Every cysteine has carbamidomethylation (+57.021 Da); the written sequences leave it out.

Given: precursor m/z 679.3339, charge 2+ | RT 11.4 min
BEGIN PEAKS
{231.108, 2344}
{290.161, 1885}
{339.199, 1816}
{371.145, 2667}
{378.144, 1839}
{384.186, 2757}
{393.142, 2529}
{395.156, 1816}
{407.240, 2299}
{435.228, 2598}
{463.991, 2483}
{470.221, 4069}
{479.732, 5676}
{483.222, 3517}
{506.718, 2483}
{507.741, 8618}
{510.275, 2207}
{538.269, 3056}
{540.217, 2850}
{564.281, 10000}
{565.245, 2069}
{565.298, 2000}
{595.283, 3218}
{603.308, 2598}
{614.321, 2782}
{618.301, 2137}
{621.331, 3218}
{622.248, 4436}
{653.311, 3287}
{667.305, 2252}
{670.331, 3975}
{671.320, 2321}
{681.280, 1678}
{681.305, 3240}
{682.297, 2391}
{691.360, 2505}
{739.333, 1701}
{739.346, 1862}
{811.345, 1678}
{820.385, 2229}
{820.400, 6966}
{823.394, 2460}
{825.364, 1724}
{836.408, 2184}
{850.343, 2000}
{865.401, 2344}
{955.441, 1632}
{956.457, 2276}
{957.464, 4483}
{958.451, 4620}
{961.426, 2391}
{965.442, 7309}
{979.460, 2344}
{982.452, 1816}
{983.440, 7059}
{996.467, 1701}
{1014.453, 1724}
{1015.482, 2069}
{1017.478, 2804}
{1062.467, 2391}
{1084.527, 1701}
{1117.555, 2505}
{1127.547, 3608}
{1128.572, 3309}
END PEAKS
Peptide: MVLGHEASGTVEK (confidence 80%)
Observed mass: 1356.653 Da
Labelled peaks: y11^2 564.28; y10^2 507.74; b10-18 965.44; b10 983.44; y8 820.40; y9 957.46; y9-18^2 470.22; precursor-18^2 670.33; y11 1127.55; b10-18^2 483.22; b5 538.27; y6-17 603.31; y7 691.36; int VLGH 407.24; b6 667.31; y10-18 996.47

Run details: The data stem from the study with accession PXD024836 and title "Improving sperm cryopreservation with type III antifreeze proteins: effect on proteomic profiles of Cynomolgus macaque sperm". Sample details: organism: Macaca fascicularis; material: sperm. For digestion, trypsin was used. Instrument = timsTOF Pro.